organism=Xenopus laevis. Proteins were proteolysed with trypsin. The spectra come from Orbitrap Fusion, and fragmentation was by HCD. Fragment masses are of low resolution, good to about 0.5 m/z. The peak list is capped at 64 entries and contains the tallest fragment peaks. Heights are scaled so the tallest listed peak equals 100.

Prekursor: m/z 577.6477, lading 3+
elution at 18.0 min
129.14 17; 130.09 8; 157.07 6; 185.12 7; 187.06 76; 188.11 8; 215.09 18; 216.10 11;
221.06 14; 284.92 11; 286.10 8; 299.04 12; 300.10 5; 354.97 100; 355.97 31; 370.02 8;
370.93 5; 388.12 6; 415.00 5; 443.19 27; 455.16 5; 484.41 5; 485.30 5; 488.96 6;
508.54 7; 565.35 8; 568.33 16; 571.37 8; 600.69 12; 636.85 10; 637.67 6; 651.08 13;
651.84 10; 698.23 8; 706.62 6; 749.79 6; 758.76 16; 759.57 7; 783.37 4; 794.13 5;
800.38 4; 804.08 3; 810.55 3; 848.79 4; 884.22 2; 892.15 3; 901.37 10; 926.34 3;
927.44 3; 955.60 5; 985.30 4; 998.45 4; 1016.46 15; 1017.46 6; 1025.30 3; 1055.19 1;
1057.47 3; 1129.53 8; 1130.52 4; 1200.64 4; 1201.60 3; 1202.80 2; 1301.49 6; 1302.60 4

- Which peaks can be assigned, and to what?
  187.06 = a(2); 215.09 = b(2); 443.19 = y(4); 565.35 = y(10)^2; 571.37 = y(5); 600.69 = y(11)^2; 651.08 = y(12)^2; 698.23 = b(7)-17; 749.79 = y(14)-18^2; 758.76 = y(14)^2; 783.37 = y(7)-17; 800.38 = y(7); 901.37 = y(8); 998.45 = y(9)-18; 1016.46 = y(9); 1017.46 = y(9) isotope; 1129.53 = y(10); 1130.52 = y(10) isotope; 1200.64 = y(11); 1201.60 = y(11) isotope; 1301.49 = y(12); 1302.60 = y(12) isotope

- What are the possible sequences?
  TLSQTAIDTQTKPQAK
Assignment confidence: 99%

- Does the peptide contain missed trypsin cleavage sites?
  Missed cleavages: none.

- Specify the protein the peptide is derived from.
  Nuclear pore complex protein Nup214 (nup214.L, Q9PVZ2), residues 918 to 933 (shared; other genes: 1).